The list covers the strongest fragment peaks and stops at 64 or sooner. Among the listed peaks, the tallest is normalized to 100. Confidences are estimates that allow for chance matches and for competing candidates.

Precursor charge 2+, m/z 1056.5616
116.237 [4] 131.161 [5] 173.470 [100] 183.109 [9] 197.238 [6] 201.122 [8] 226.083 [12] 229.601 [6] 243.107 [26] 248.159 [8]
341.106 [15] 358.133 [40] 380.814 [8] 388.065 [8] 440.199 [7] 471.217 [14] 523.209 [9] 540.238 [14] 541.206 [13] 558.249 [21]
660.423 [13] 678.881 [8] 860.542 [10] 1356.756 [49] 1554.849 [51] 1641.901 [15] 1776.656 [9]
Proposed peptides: {"NQDLSPTPAEQASILSLVTK": "90%"}
Modified residues: none
Explained intensity: 62%
Bond coverage: 8 of 19
From protein: Interleukin enhancer-binding factor 2 (ROHU_020926, A0A498NBZ6)
Neutral mass: 2111.109 Da
Order not shown by the fragments: N1-Q2, P6-T7, P8-A12, S13-I14, L15-V18, T19-K20
Ions assigned:
116.237 [4][?] 131.161 [5][?] 173.470 [100][?] 183.109 [9][?] 197.238 [6][?] 201.122 [8][internal LS] 226.083 [12][b2-NH3] 229.601 [6][?] 243.107 [26][b2] 248.159 [8][y2]
341.106 [15][b3-NH3] 358.133 [40][b3] 380.814 [8][?] 388.065 [8][?] 440.199 [7][?] 471.217 [14][b4] 523.209 [9][?] 540.238 [14][b5-H2O] 541.206 [13][?] 558.249 [21][b5]
660.423 [13][y6] 678.881 [8][y13++] 860.542 [10][y8] 1356.756 [49][y13] 1554.849 [51][y15] 1641.901 [15][y16] 1776.656 [9][?]

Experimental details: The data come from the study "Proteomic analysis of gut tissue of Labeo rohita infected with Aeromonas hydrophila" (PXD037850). The sample was obtained from Labeo rohita. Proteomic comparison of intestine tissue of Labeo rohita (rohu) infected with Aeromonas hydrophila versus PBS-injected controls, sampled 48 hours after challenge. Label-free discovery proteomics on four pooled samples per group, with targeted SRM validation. Sample conditions: material: intestine tissue; treatment: vehicle (PBS injection); time: 48 hours post infection. Proteolysis was carried out with trypsin. Instrument: Orbitrap Fusion; fragmentation: HCD.